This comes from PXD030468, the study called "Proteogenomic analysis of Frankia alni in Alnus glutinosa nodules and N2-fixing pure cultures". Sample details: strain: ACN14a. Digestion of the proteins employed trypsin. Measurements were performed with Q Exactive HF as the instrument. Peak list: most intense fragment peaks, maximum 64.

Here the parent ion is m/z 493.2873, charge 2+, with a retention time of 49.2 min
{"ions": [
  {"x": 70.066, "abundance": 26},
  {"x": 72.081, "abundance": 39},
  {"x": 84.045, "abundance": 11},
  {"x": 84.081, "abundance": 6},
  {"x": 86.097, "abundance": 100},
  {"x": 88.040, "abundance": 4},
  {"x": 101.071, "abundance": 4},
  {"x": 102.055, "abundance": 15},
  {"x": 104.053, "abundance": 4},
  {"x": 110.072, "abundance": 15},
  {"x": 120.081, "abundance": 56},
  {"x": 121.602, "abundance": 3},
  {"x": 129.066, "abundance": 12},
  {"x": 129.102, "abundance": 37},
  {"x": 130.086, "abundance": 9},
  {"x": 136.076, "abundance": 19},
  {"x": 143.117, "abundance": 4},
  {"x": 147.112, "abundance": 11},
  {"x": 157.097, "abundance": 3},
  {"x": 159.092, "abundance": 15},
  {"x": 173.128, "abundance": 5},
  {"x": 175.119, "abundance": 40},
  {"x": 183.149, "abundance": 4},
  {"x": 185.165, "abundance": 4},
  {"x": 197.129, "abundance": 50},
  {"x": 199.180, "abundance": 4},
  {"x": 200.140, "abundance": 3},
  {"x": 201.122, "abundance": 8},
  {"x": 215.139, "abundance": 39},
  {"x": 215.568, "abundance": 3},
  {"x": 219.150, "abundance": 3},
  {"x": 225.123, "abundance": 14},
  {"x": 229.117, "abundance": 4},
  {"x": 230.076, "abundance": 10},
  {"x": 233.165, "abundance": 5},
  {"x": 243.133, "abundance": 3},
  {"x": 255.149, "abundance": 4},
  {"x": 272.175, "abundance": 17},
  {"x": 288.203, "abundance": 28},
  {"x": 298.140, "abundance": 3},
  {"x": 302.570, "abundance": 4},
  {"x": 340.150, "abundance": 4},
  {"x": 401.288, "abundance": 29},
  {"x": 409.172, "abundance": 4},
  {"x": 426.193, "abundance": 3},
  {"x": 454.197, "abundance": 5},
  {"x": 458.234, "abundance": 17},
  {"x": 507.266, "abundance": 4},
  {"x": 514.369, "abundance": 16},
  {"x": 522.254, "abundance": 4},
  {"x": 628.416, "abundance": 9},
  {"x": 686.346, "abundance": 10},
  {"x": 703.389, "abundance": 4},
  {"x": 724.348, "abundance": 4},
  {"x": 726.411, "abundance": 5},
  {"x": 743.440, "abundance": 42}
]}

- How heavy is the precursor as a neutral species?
  Evaluating 2 × (m/z − 1.00728) gives 984.560 Da.

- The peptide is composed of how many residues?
  A total of 8 residues.

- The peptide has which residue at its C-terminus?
  Residue: arginine (R).

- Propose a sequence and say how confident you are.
  EIDNLLLR, 99%

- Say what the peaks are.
  175.119 is y1 +R, 288.203 is y2 +L, 401.288 is y3 +L, 514.369 is y4 +L, 628.416 is y5 +N, 743.440 is y6 +D, 243.133 is b2 +EI, 726.411 is y6-NH3, 225.123 is b2-H2O, 340.150 is b3-H2O, 454.197 is b4-H2O, 102.055 is a1, 215.139 is a2, 201.122 is int. ID-CO, 229.117 is int. ID, 230.076 is int. DN, 84.045 is Imm-E-H2O, 86.097 is Imm-L/I, 88.040 is Imm-D